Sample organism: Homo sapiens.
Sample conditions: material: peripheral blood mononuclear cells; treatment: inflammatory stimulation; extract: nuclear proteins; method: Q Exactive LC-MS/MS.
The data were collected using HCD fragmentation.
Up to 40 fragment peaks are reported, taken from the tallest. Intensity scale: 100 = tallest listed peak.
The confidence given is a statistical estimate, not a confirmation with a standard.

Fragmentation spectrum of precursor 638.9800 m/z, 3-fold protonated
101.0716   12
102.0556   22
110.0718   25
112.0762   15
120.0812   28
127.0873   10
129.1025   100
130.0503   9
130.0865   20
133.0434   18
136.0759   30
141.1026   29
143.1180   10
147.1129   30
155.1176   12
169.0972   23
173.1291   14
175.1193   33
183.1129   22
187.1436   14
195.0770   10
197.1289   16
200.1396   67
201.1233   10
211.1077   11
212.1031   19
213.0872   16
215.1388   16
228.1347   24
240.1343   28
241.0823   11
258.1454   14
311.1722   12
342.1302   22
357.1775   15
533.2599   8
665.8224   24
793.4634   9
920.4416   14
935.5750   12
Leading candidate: NLEIDPNAQC(+57.02)VKQEEK - 0.90
Modifications: carbamidomethylation on C10 | Precursor mass error: +1.5 ppm | Share of listed intensity explained: 46%
Ion assignments: {"y1-H2O": 129.1025, "a2": 200.1396, "y1": 147.1129, "b2": 228.1347, "y11++": 665.8224, "imm E": 102.0556, "y1-NH3": 130.0865, "imm C(cam)": 133.0434, "b3": 357.1775, "y2-H2O": 258.1454, "y7": 920.4416, "imm Q": 101.0716, "b2-NH3": 211.1077, "y4": 533.2599}